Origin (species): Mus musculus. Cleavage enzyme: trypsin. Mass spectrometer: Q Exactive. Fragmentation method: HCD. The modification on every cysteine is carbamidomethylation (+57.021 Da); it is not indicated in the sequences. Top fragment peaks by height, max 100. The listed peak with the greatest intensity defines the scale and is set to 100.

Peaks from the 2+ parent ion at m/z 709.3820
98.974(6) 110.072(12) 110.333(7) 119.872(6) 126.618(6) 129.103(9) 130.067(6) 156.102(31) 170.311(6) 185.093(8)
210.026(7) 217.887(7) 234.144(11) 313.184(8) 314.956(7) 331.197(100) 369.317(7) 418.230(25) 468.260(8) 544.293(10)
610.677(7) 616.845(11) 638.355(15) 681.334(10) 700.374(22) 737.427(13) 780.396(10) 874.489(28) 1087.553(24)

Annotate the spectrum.
110.072 imm. H, 129.103 y1-H2O, 185.093 internal PS, 234.144 y2, 313.184 y3-H2O, 331.197 y3, 468.260 y4, 544.293 b11^2, 616.845 y12^2, 638.355 y6, 681.334 b7, 700.374 p-H2O^2, 737.427 y7, 780.396 b8, 874.489 y8, 1087.553 b11

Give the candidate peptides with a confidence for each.
ANGTTVHVGIHPSK
Certainty: almost certain
Next best: none

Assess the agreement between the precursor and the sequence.
The deviation from the calculated m/z of 709.3810 is +1.5 ppm.

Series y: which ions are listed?
y2, y3, y4, y6, y7, y8 and y12.

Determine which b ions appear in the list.
b7, b8 and b11.

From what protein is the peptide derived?
Large ribosomal subunit protein uL24 (Rpl26, P61255), residues 90 to 103; it is shared, with other genes numbering 1.